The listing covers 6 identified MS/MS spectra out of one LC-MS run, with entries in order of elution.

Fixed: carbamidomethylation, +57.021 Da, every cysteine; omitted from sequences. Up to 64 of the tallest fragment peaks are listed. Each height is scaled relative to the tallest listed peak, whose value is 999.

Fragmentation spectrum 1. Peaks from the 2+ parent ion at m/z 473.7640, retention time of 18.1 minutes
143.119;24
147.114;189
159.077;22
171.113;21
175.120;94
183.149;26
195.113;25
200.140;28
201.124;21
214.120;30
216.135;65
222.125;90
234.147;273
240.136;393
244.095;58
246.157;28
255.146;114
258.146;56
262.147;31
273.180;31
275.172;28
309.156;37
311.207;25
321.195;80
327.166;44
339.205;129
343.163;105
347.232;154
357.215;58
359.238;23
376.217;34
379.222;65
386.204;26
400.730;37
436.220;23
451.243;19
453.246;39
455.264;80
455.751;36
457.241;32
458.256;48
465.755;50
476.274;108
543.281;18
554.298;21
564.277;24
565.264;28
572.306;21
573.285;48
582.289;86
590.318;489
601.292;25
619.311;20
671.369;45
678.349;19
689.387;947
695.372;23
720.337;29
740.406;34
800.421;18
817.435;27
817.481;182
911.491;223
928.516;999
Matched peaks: y1 +K = 147.114, y2 +S = 234.147, y3 +L = 347.232, y4 +E = 476.274, y5 +N = 590.318, y6 +V = 689.387, y7 +K = 817.481, b2 +EK = 258.146, b3 +V = 357.215, b7 = 800.421, y2-H2O = 216.135, y5-H2O = 572.306, y6-H2O = 671.369, y7-NH3++ = 400.730, b2-H2O = 240.136, b3-H2O = 339.205, b4-H2O = 453.246, b5-H2O = 582.289, b6-H2O = 695.372, int LS = 201.124, int VN = 214.120, int NE = 244.095, int VNE = 343.163
Peptide candidates:
1) EKVNELSK [99%]
PTMs: none
Bonds covered: 7 of 7
Organism: Bos taurus

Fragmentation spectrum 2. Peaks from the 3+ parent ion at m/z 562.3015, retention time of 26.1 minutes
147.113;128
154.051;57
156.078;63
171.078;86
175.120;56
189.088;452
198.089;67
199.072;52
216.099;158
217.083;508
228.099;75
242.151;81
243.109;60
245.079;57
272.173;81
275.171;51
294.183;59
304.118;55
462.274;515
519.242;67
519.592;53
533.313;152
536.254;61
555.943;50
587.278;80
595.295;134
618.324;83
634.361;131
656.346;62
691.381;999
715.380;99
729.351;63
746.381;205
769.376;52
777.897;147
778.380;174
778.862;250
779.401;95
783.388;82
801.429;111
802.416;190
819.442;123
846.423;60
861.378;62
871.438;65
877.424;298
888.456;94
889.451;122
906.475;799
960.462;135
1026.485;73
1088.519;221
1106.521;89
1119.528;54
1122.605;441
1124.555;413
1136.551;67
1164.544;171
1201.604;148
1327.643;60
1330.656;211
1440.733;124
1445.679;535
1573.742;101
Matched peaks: y1 +R = 175.120, y2 +P = 272.173, y5 +GHE = 595.295, y7 +IA = 779.401, b8 = 906.475, b8-H2O = 888.456, b8-NH3 = 889.451
Peptide candidates:
1) KHQALQAEIAGHEPR [90%]
PTMs: none
Bonds covered: 4 of 14
Organism: Homo sapiens

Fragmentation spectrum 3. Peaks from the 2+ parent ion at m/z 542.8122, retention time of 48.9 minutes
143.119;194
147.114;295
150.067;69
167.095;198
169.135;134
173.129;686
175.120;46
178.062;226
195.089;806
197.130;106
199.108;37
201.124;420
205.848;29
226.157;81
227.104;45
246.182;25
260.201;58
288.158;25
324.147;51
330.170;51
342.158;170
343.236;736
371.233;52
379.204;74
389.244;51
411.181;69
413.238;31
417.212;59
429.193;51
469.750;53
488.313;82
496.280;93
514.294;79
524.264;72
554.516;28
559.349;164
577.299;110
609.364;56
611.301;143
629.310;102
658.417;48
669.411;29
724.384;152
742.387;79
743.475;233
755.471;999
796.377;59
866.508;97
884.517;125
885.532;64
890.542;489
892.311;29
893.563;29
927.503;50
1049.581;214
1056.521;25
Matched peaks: y1 +K = 147.114, y2 +V = 246.182, y3 +P = 343.236, y7 = 743.475, y8 +F = 890.542, y9++ +H = 514.294, b2 +GH = 195.089, b3 +F = 342.158, b4 +S = 429.193, b6 +IS = 629.310, b7 +I = 742.387, b3-H2O = 324.147, b4-H2O = 411.181, b5-H2O = 524.264, b6-H2O = 611.301, b7-H2O = 724.384, a2 = 167.095, int PV-CO = 169.135, int SI-CO = 173.129, int PV = 197.130, int SI = 201.124, int SIS = 288.158
Peptide candidates:
1) GHFSISIPVK [99%]
PTMs: none
Bonds covered: 8 of 9
Organism: Homo sapiens

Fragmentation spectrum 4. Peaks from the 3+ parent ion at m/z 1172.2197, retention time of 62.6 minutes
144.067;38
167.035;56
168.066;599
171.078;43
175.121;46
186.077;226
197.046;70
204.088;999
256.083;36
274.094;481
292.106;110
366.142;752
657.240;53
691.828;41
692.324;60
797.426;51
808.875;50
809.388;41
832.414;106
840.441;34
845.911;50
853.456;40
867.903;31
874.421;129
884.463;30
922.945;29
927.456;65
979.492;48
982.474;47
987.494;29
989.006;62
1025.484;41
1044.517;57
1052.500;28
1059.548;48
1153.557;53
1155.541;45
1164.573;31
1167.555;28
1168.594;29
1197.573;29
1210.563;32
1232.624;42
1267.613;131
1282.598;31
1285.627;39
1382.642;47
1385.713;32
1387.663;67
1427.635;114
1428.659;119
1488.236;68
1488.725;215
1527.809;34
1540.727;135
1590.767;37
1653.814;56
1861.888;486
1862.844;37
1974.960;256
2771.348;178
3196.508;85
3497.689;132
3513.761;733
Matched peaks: y7 = 832.414, y9 +GY = 1052.500, y10 +T = 1153.557, y11 +N = 1267.613, y12 +C = 1427.635, y13 +I = 1540.727, y14 +I = 1653.814, b10 = 982.474, b12 +HL = 1232.624, b18 = 1861.888, b19 +I = 1974.960, b20++ +I = 1044.517, b3-NH3 = 292.106, b16-H2O++ = 808.875, b18-NH3++ = 922.945, b19-NH3++ = 979.492
Peptide candidates:
1) NGHSESSGLIHLEGDTVQIICNTGYSLQNNEK [90%]
PTMs: only the fixed ones
Bonds covered: 9 of 31
Organism: Homo sapiens

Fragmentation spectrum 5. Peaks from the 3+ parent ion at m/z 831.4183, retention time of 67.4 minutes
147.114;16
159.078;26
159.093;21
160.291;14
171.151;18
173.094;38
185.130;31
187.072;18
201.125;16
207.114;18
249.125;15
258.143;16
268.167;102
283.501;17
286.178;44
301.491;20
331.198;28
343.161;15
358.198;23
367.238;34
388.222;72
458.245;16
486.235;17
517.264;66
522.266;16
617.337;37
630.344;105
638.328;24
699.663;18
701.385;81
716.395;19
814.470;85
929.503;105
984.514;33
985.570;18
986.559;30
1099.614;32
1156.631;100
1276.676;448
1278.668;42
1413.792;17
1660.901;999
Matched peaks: y1 +K = 147.114, y3 +PS = 331.198, y4 +G = 388.222, y5 +E = 517.264, y6 +I = 630.344, y7 +A = 701.385, y8 +L = 814.470, y9 +D = 929.503, y11 +GL = 1099.614, y12 +G = 1156.631, b2 +TA = 173.094, b5 +TFT = 522.266, b6-H2O = 617.337, b7-H2O = 716.395
Peptide candidates:
1) TATFTIVTEDAGEGGLDLAIEGPSK [90%]
PTMs: none
Bonds covered: 12 of 24
Organism: Homo sapiens

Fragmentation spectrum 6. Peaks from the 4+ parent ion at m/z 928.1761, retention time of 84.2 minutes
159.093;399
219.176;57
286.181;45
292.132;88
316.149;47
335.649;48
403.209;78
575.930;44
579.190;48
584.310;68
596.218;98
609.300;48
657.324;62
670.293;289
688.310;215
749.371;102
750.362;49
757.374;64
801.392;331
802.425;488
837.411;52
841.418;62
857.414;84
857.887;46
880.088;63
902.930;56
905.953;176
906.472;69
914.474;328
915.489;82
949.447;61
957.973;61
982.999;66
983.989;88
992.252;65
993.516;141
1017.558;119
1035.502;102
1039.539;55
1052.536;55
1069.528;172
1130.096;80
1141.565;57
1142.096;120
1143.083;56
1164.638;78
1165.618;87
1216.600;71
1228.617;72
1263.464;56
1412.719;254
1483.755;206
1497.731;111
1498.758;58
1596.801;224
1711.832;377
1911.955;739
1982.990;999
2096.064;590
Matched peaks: y7 = 802.425, y9 +SK = 1017.558, y10 +F = 1164.638, y13 +SDM = 1497.731, y13++ = 749.371, y14 +V = 1596.801, y15 +D = 1711.832, y16++ +V = 905.953, y17 +T = 1911.955, y18 +A = 1982.990, y19 +L = 2096.064, y20++ +W = 1141.565, b5 = 596.218, y18-H2O++ = 982.999, y19-H2O++ = 1039.539, b5-NH3 = 579.190, b11-H2O = 1263.464, int TVD = 316.149, Imm-W = 159.093
Peptide candidates:
1) GTCNYYANSYSFWLATVDVSDMFSKPQSETLK [90%]
PTMs: only the fixed ones
Bonds covered: 12 of 31
Organism: Homo sapiens

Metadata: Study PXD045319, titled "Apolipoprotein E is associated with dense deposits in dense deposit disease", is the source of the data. Biological source: Homo sapiens. FFPE kidney sections; glomeruli laser-microdissected, heat-extracted in Tris/zwittergent, reduced (TCEP), alkylated, trypsin/LysC digested; nanoLC C18 80-min gradient, DDA on Orbitrap Exploris 480 or Q Exactive HF. Conditions of this sample: material: laser-microdissected glomeruli (FFPE kidney biopsy); clinical group: C3 glomerulonephritis. Protease used: trypsin.